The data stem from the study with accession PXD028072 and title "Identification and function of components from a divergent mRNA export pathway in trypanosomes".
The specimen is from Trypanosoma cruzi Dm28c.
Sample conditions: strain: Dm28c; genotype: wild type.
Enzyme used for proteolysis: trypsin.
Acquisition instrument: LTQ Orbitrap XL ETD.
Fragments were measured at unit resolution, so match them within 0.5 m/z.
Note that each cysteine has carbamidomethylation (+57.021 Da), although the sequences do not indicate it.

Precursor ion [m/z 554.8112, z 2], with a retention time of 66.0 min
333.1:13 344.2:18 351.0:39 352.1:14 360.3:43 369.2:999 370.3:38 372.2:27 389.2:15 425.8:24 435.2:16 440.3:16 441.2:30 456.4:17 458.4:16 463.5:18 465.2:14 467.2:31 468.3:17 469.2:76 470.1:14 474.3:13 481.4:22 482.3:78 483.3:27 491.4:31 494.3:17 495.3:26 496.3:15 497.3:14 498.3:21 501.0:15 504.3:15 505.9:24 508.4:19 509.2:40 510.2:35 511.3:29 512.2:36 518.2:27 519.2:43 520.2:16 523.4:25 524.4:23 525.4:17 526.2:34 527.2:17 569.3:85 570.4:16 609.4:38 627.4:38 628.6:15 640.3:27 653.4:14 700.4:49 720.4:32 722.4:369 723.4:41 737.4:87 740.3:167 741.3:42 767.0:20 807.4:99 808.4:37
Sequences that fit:
#1 [-17.0265]-QFIPASLPPR	99%
Calculated monoisotopic mass: 1107.6077 Da
Precursor error: +0.2 ppm
Protein match: Flagellum targeting protein kharon1 (TCDM_03483, V5B3K7)
Organism: Trypanosoma cruzi
Order not shown by the fragments: Q1-I3, P8-R10
Marked peaks:
333.1 13 n/a
344.2 18 n/a
351.0 39 n/a
352.1 14 n/a
360.3 43 n/a
369.2 999 y3
370.3 38 y3 isotope
372.2 27 b3
389.2 15 n/a
425.8 24 n/a
435.2 16 n/a
440.3 16 n/a
441.2 30 a4
456.4 17 n/a
458.4 16 n/a
463.5 18 n/a
465.2 14 n/a
467.2 31 n/a
468.3 17 n/a
469.2 76 b4
470.1 14 b4 isotope
474.3 13 n/a
481.4 22 n/a
482.3 78 y4
483.3 27 y4 isotope
491.4 31 n/a
494.3 17 n/a
495.3 26 n/a
496.3 15 n/a
497.3 14 n/a
498.3 21 n/a
501.0 15 n/a
504.3 15 n/a
505.9 24 n/a
508.4 19 n/a
509.2 40 n/a
510.2 35 n/a
511.3 29 n/a
512.2 36 a5
518.2 27 n/a
519.2 43 n/a
520.2 16 n/a
523.4 25 n/a
524.4 23 n/a
525.4 17 n/a
526.2 34 n/a
527.2 17 n/a
569.3 85 y5
570.4 16 y5 isotope
609.4 38 b6-H2O
627.4 38 b6
628.6 15 n/a
640.3 27 y6
653.4 14 n/a
700.4 49 n/a
720.4 32 y7-NH3
722.4 369 b7-H2O
723.4 41 n/a
737.4 87 y7
740.3 167 b7
741.3 42 b7 isotope
767.0 20 n/a
807.4 99 n/a
808.4 37 n/a